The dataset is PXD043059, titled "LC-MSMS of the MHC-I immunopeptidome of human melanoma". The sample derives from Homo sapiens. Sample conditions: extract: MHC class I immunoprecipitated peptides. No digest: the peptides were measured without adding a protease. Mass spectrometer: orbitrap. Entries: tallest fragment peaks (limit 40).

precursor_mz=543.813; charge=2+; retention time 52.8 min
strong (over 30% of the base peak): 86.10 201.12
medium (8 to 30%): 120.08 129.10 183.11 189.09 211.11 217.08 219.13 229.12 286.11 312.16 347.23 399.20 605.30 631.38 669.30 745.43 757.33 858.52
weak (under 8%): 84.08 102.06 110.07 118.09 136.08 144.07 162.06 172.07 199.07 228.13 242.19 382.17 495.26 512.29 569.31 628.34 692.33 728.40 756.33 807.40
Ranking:
1) EVINGNIKTV, probability 99%
Chemical formula: C47H83N13O16 | Calculated mass: 1085.6081 Da | Share of listed intensity explained: 65% | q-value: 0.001 | Taxon: Homo sapiens | Neutral mass: 1085.611 Da | Order taken from the database: E1-V2, G5-I7
Assigned peaks: {"imm(L/I)": 86.10, "a2": 201.12, "b2": 229.12, "y7": 745.43, "y3": 347.23, "int. INGN": 399.20, "b2-H2O": 211.11, "y2": 219.13, "y6": 631.38, "y8": 858.52, "int. NGN": 286.11, "imm(K-NH3)": 84.08, "int. IN": 228.13, "a1": 102.06, "y1": 118.09, "b5-H2O": 495.26, "y7-NH3": 728.40, "int. NG": 172.07, "int. IK": 242.19}